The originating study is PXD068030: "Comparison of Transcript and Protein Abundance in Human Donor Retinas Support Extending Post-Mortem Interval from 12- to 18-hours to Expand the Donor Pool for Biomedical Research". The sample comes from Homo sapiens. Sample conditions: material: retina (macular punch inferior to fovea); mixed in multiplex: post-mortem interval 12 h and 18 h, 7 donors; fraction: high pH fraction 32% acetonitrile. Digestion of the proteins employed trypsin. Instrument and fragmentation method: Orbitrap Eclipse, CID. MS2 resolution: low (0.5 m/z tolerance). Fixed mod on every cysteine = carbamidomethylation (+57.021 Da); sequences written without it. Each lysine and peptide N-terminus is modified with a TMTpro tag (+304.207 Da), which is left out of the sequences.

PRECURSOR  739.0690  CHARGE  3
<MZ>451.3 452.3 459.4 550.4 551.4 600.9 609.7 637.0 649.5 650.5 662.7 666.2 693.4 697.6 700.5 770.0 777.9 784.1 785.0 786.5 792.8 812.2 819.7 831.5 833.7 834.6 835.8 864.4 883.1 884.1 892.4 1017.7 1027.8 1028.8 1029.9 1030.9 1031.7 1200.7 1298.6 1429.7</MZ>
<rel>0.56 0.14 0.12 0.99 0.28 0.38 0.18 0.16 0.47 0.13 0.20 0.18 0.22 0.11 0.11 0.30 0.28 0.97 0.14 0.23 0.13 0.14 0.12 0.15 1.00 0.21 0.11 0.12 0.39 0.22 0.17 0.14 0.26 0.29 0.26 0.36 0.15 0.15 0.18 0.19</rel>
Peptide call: WLEMYGVDMHVVK, high
Precursor mass error: +1.1 ppm
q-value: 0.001
Source protein: Band 4.1-like protein 5 (EPB41L5, Q9HCM4)
Residues: 226-238
Precursor neutral mass: 2214.185 Da
Order not fixed by the main ion series: W1-M4, Y5-D8
Marked peaks:
y1: 451.3
y2: 550.4
y3: 649.5
y4: 786.5
y5 2+: 459.4
b4: 864.4
b8: 1298.6
b9: 1429.7
b10 2+: 784.1
b11 2+: 833.7
b12 2+: 883.1
y1 M+1: 452.3
y2 M+1: 551.4
y3 M+1: 650.5